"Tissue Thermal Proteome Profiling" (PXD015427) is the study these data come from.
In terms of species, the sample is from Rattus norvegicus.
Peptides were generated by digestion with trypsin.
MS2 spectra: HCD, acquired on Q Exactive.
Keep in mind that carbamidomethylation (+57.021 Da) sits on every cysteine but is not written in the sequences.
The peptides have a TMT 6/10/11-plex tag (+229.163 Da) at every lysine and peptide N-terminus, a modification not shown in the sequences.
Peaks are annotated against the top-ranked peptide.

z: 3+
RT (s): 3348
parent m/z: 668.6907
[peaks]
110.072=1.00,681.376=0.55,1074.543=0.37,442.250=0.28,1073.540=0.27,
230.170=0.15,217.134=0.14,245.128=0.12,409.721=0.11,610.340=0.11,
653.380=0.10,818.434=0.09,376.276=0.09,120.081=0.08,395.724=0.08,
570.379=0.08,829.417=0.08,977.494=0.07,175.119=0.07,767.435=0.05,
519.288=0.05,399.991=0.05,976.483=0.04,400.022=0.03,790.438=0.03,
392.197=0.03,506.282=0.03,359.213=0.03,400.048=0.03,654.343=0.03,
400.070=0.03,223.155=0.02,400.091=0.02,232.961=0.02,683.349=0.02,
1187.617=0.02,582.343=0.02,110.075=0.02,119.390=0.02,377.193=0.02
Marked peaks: 175.12 -> y1 +R | 519.29 -> y5 | 829.42 -> y7 +FY | 976.48 -> y8 +F | 1073.54 -> y9 +P | 442.25 -> b2 +PD | 610.34 -> b4 +PA | 681.38 -> b5 +A | 818.43 -> b6 +H | 409.72 -> b6^2 | 582.34 -> a4 | 653.38 -> a5 | 790.44 -> a6 | 217.13 -> internal-PF-CO | 245.13 -> internal-PF | 377.19 -> internal-PAAH | 392.20 -> internal-PFF | 110.07 -> Imm-H | 120.08 -> Imm-F | 230.17 -> tag ion
What it could be: {"PDPAAHLPFFYGSISR": 0.99}
PTMs: only the fixed ones; Calculated mass: 2003.0468 Da; Explained intensity: 75%; Protein match: Tyrosine-protein kinase (Zap70, A0A0R4J8U1); Position in protein: 2-17; Precursor neutral mass: 2003.050 Da; Order not fixed by the main ion series: P1-D2, P3-A4, F10-Y11, G12-S15